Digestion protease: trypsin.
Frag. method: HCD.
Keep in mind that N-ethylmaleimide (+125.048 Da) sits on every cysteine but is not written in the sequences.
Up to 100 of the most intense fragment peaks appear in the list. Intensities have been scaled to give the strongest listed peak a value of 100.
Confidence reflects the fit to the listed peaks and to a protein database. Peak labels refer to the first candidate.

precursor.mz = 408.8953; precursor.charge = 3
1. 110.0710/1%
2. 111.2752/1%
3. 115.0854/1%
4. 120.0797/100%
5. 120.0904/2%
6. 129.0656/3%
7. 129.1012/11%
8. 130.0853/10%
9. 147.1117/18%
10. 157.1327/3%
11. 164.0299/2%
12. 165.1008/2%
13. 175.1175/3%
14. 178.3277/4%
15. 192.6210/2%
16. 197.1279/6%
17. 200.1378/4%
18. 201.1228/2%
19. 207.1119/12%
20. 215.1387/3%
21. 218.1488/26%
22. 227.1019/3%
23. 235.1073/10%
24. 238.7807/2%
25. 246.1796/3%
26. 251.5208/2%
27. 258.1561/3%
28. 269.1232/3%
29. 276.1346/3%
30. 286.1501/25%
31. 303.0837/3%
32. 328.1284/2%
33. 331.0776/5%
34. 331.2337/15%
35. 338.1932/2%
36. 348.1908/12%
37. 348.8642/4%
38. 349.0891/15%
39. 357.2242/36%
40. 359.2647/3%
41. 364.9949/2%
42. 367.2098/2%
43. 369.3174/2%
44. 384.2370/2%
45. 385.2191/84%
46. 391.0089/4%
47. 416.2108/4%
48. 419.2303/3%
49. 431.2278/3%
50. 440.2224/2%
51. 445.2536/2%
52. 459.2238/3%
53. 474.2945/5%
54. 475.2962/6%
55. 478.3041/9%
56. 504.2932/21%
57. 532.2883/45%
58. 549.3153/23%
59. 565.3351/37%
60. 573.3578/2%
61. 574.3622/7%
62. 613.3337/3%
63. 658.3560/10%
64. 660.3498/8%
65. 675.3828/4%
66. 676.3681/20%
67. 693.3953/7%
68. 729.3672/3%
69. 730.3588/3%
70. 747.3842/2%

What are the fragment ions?
y1 = 147.1117, y2 = 218.1488, y3 = 331.2337, y4 = 478.3041, y5 = 565.3351, y6 = 693.3953, b2 = 286.1501, b3 = 385.2191, b4 = 532.2883, b5 = 660.3498, b6 = 747.3842, y1-18 = 129.1012, y1-17 = 130.0853, y2-18 = 200.1378, y2-17 = 201.1228, y6-18 = 675.3828, y6-17 = 676.3681, y6-18^2 = 338.1932, b2-17 = 269.1232, b3-18 = 367.2098, b6-18 = 729.3672, b6-17 = 730.3588, a2 = 258.1561, a3 = 357.2242, a4 = 504.2932, internal SF-28 = 207.1119, internal SF = 235.1073, internal FQ = 276.1346, internal SFL = 348.1908, internal SFLA = 419.2303, Imm-F = 120.0797

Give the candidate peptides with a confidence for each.
REVFQSFLAK
Assignment confidence: secure, 99%

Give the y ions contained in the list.
y1, y2, y3, y4, y5 and y6.

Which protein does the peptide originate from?
(2E,6E)-farnesyl diphosphate synthase (FDPS, A0A2Z6EYV1, Rhodotorula toruloides), residues 339 to 348 (not unique: other genes encoding it, 2).

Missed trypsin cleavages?
1: after R1.